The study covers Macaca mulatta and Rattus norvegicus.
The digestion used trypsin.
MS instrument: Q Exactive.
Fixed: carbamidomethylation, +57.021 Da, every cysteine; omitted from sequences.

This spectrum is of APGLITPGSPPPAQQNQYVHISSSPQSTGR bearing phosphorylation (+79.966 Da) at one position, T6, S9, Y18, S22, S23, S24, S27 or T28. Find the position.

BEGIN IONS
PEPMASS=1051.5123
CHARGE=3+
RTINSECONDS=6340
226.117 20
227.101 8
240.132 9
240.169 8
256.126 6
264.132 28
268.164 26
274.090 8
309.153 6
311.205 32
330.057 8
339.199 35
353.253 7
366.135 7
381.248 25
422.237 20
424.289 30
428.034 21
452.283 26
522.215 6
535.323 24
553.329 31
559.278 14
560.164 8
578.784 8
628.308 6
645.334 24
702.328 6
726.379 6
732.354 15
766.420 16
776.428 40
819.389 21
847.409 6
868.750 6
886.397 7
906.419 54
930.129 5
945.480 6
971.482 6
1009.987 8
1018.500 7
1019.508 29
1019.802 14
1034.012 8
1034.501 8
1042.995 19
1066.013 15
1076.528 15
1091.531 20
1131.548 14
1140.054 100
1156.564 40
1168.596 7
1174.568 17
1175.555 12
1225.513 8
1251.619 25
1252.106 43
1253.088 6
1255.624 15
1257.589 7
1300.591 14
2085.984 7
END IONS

The observation of b6 at 553.329 and y24²⁺ at 1300.591 is consistent with S9 and inconsistent with T6. There is a fit between y19²⁺ at 1042.995, y20²⁺ at 1091.531 and y21²⁺ at 1140.054 and S9, and none between y19²⁺ at 1042.995, y20²⁺ at 1091.531 and y21²⁺ at 1140.054 and Y18. The ion evidence from y9 at 906.419, y21²⁺ at 1140.054 and y11 at 1156.564 matches a modified S9 and not a modification on S22. The site is S9: APGLITPGS[+79.9663]PPPAQQNQYVHISSSPQSTGR.

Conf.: firm, 99%
Ion assignments: 226.117: b3 | 256.126: internal TPG | 268.164: internal PGL | 311.205: a4 | 339.199: b4 | 381.248: internal PGLI | 424.289: a5 | 452.283: b5 | 535.323: b6-H2O | 553.329: b6 | 578.784: y11²⁺ | 628.308: y6-NH3 | 645.334: y6 | 732.354: y7 | 776.428: b9-H3PO4 | 819.389: y8 | 906.419: y9 | 1018.500: b20-H3PO4²⁺ | 1019.508: y10 | 1034.501: y19-NH3²⁺ | 1042.995: y19²⁺ | 1091.531: y20²⁺ | 1131.548: y21-NH3²⁺ | 1140.054: y21²⁺ | 1156.564: y11 | 1174.568: y22-H3PO4²⁺ | 1255.624: y12 | 1300.591: y24²⁺